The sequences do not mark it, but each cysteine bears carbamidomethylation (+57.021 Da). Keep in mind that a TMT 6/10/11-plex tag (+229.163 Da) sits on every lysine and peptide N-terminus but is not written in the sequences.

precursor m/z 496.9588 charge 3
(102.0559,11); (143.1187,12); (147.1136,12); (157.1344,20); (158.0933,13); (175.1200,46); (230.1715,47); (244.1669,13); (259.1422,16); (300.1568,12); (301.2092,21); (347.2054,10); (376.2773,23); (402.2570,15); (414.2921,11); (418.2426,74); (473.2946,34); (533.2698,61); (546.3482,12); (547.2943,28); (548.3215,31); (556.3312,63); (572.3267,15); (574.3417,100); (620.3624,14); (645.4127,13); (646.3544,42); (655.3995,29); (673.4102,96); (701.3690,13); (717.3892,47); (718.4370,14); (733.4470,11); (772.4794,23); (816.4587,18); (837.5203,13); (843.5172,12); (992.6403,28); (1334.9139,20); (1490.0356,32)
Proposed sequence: ATATVVAIDAATR
Estimated probability: 99%
Mods: only the fixed ones
Elemental formula: C61[13C]4H114N17[15N]O21
Error: +2.4 ppm
Share of listed intensity explained: 71%
Protein: DUF5666 domain-containing protein (H16_A2157, Q0K9R7)
Organism: Cupriavidus necator
Residues the ladder does not order: A11-T12
Identified fragments: 175.1200 [y(1)] | 347.2054 [y(3)] | 418.2426 [y(4)] | 533.2698 [y(5)] | 646.3544 [y(6)] | 717.3892 [y(7)] | 816.4587 [y(8)] | 301.2092 [b(1)] | 402.2570 [b(2)] | 473.2946 [b(3)] | 574.3417 [b(4)] | 673.4102 [b(5)] | 772.4794 [b(6)] | 843.5172 [b(7)] | 158.0933 [y(1)-NH3] | 259.1422 [y(2)-NH3] | 556.3312 [b(4)-H2O] | 655.3995 [b(5)-H2O] | 546.3482 [a(4)] | 645.4127 [a(5)] | 300.1568 [internal AID] | 230.1715 [tag ion]

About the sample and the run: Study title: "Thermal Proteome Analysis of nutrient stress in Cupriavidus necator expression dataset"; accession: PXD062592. The sample is from Cupriavidus necator H16. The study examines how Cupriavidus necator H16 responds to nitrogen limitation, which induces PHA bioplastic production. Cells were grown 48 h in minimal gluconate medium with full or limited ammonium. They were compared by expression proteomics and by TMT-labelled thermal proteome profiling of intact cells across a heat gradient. Conditions of this sample: strain: H16; material: cells. Peptides were generated by digestion with trypsin. Instrument of acquisition: Q Exactive. These are deconvoluted peaks, so an ion of higher charge, the precursor included, can appear at its 1+ m/z.